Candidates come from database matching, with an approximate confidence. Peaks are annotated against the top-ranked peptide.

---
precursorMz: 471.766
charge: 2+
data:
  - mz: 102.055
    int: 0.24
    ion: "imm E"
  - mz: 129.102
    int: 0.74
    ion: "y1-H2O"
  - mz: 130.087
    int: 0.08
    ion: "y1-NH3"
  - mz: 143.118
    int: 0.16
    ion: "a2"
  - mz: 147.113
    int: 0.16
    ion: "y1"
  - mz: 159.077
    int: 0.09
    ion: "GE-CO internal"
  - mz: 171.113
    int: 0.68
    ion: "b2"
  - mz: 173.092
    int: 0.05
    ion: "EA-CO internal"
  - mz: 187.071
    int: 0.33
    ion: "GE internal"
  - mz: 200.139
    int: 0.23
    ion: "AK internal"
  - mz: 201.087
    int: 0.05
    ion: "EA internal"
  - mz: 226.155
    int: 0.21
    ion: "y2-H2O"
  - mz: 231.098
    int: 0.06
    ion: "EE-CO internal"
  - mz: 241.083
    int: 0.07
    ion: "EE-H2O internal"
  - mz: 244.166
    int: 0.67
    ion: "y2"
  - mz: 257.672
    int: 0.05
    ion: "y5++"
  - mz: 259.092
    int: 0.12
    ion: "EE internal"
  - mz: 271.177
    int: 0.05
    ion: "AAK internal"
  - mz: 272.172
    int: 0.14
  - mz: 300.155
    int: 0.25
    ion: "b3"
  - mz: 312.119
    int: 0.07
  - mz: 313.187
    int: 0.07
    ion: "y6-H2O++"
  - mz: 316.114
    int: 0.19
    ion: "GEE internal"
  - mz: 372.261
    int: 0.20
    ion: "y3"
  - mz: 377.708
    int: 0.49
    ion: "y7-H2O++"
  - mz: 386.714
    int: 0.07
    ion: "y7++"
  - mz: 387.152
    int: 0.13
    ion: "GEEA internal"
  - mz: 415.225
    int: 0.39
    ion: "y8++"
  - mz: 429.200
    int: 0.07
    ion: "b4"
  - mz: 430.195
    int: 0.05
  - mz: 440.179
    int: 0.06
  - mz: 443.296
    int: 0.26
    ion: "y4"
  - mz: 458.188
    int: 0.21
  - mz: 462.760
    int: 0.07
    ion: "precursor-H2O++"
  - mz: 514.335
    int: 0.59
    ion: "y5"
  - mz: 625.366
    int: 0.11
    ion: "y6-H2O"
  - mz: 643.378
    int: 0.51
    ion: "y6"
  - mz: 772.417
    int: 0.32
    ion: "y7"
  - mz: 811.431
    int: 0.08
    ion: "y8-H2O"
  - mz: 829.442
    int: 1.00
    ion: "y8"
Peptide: LGEEAAKPK
Confidence in the match: 99%
Modified residues: none
Chemical formula: C41H71N11O14
Backbone bonds with an ion: 8 of 8
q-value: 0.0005
Protein match: Energy-dependent translational throttle protein EttA (ettA, A0AAW9D1A0)
Position in protein: 538-546
Organism: Burkholderia thailandensis
Stretches of unproven order: none

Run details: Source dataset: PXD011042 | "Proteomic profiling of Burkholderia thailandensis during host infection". The study's record names Homo sapiens and Burkholderia thailandensis. Conditions of this sample: extract: total lysate (input); fraction: gel band 9. Proteins were digested with trypsin. Run on Q Exactive.